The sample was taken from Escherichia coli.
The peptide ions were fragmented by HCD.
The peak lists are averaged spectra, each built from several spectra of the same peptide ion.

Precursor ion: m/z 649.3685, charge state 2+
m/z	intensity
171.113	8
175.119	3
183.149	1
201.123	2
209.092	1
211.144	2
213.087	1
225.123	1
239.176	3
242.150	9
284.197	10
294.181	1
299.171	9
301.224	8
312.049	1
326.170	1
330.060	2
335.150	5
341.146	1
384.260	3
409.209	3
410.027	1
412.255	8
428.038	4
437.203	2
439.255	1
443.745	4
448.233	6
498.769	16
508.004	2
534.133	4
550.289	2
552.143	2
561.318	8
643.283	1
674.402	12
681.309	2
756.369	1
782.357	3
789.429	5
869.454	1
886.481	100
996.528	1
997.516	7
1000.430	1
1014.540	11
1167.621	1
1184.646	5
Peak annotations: 175.119 [y1 +R] | 335.150 [y2 +C[+57.0215]] | 448.233 [y3 +I] | 561.318 [y4 +L] | 674.402 [y5 +I] | 789.429 [y6 +D] | 886.481 [y7 +P] | 443.745 [y7^2] | 1014.540 [y8 +Q] | 1184.646 [y10 +GI] | 171.113 [b2 +IG] | 284.197 [b3 +I] | 412.255 [b4 +Q] | 869.454 [y7-17] | 996.528 [y8-18] | 997.516 [y8-17] | 498.769 [y8-18^2] | 1167.621 [y10-17] | 384.260 [a4] | 213.087 [PD internal] | 242.150 [IQ internal] | 299.171 [GIQ internal] | 326.170 [PDI internal] | 341.146 [QPD internal] | 439.255 [PDIL internal]
Assignment: IGIQPDILIC[+57.0215]R [99%]
Matched intensity: 82% | Cleavages seen: 10 of 10 | Organism: Escherichia coli | Residues whose order the peaks leave open: none